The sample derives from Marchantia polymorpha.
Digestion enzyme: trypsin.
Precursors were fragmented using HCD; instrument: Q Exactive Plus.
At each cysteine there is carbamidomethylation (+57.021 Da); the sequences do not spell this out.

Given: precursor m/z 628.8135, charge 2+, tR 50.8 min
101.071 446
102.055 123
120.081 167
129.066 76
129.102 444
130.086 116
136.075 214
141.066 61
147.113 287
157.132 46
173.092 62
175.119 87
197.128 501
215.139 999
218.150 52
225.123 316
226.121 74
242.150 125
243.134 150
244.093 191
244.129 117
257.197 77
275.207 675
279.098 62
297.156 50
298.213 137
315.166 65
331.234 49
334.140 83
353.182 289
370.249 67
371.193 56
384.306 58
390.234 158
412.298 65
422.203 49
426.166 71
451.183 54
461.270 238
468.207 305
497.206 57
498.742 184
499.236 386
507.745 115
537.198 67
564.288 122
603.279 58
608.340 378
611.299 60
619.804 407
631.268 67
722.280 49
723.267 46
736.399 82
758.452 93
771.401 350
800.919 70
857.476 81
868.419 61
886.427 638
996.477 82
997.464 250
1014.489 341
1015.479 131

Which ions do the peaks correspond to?
  147.11 y1
  275.21 y2
  390.23 y3
  461.27 y4
  608.34 y5
  771.40 y6
  886.43 y7
  1014.49 y8
  507.75 y8^2
  564.29 y9^2
  243.13 b2
  371.19 b3
  129.10 y1-H2O
  130.09 y1-NH3
  257.20 y2-H2O
  868.42 y7-H2O
  996.48 y8-H2O
  997.46 y8-NH3
  498.74 y8-H2O^2
  499.24 y8-NH3^2
  225.12 b2-H2O
  353.18 b3-H2O
  468.21 b4-H2O
  631.27 b5-H2O
  102.06 a1
  215.14 a2
  619.80 parent-H2O^2
  242.15 LQ internal
  244.09 QD internal
  244.13 DK internal
  279.10 DY internal
  315.17 ADK internal
  334.14 FAD internal
  426.17 DYF internal
  101.07 immonium Q
  120.08 immonium F
  136.08 immonium Y

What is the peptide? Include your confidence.
ELQDYFADKK [very high]

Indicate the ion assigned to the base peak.
That peak, m/z 215.139, is a2: the first 2 residues (EL), charge 1+, minus CO.

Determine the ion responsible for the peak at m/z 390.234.
That peak, m/z 390.234, is y3: the last 3 residues (DKK), charge 1+.